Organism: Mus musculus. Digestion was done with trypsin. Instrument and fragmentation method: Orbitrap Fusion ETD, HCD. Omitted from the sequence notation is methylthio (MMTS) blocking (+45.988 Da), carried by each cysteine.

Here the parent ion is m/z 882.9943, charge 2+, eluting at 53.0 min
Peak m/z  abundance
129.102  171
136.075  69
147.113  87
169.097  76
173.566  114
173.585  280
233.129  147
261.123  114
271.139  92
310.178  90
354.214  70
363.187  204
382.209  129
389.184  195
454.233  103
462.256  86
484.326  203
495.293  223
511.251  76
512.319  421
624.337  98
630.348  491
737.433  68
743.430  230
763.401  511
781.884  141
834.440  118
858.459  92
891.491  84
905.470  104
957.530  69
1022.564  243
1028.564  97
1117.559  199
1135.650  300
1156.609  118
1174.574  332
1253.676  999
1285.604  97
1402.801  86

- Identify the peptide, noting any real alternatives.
  - KGVNLPGAAVDLPAVSEK (confident)

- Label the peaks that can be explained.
  y1-18: 129.102
y1: 147.113
b2-17: 169.097
internal GVN: 271.139
y3: 363.187
b4-17: 382.209
y4: 462.256
a5: 484.326
b5-17: 495.293
internal PGAAVD: 511.251
b5: 512.319
y6: 630.348
b8: 737.433
y7: 743.430
y8: 858.459
y9: 957.530
b11: 1022.564
y10: 1028.564
b12: 1135.650
y13: 1253.676
b15: 1402.801
Likely also present: MAPYQGPDAAPGALDYK (2+, m/z 882.92): y2 310.178, y7 763.401, y8 834.440, y9 905.470, y11 1117.559, y12 1174.574